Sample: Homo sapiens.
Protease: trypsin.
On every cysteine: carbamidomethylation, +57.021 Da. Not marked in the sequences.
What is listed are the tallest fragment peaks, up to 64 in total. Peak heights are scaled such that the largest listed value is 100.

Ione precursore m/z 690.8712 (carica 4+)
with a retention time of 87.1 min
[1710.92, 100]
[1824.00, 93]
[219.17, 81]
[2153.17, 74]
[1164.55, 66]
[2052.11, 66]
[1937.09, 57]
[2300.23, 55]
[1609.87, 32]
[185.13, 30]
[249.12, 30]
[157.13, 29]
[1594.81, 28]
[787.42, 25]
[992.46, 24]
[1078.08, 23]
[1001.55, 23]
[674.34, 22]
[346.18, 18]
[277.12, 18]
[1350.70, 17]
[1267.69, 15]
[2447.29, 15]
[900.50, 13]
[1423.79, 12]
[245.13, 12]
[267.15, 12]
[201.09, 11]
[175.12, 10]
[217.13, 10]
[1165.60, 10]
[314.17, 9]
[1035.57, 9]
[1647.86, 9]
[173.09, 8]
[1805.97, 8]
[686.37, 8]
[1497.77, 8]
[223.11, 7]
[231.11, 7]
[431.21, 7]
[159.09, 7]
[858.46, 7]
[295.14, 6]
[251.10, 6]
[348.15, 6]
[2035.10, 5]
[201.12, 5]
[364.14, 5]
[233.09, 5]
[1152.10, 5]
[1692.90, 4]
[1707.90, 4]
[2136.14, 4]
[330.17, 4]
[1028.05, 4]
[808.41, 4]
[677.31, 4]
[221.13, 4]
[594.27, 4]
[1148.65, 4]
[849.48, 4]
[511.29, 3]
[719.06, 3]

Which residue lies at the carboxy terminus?
R (arginine).

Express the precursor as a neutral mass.
Mass (neutral) 2759.456 Da, computed as (m/z − 1.00728) × 4.

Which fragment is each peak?
a2 (157.13); Imm-W (159.09); int(AT) (173.09); y1 (175.12); b2 (185.13); int(AE) (201.09); int(FT-28) (221.13); int(FT-18) (231.11); int(FT) (249.12); int(FF-28) (267.15); int(EF) (277.12); int(FF) (295.14); b3 (314.17); int(TDL) (330.17); int(AEF) (348.15); y5 (686.37); y6 (787.42); y7 (858.46); y11 (1267.69); y12 (1423.79); y13 (1609.87); y14-18 (1692.90); y14 (1710.92); y15 (1824.00); y16 (1937.09); y17-17 (2035.10); y17 (2052.11); y18-17 (2136.14); y18 (2153.17); y19 (2300.23); y20 (2447.29)

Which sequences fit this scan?
  IAEFFTDLLTWRPLAQATHNFLR, probability 0.99
Likely interfering peptide: YSLLPFWYTLLYQAHR, 3+, precursor 691.03. Ions: b2 (251.10); y5 (674.34); y7 (900.50); y8 (1001.55); y10 (1350.70); y11 (1497.77); y12 (1594.81); y13 (1707.90)